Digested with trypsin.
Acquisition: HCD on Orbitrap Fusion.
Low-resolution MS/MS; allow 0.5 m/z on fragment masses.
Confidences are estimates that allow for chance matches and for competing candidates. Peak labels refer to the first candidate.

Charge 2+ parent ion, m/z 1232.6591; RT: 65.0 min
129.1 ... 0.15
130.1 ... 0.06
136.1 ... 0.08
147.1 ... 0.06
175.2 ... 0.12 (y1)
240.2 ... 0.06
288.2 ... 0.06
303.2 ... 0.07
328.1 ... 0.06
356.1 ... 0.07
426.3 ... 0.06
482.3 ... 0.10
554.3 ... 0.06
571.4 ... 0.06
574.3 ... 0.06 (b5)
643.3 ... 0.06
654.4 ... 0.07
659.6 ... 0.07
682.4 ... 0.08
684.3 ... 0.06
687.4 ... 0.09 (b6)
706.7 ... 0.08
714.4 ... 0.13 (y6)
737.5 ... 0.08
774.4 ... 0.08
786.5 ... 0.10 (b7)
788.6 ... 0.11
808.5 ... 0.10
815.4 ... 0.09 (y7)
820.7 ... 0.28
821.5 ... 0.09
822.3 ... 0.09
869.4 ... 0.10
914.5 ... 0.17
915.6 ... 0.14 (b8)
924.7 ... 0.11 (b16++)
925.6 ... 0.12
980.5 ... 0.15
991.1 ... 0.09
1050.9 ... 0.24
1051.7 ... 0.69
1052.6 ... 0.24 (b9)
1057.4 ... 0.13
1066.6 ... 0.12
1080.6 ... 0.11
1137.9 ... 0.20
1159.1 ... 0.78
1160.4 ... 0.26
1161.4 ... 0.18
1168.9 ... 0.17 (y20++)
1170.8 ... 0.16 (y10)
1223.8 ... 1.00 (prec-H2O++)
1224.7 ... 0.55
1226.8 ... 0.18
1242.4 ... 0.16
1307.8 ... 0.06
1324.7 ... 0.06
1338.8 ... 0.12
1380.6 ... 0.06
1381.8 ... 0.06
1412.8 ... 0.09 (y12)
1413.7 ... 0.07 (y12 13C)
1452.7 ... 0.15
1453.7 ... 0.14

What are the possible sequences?
  KGIQFLVEHELLQNTPEEIAR | 99%

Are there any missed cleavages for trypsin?
Missed cleavages: 1; C-terminal to K1.

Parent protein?
Cytohesin-2 (Cyth2, P63034), residues 78 to 98.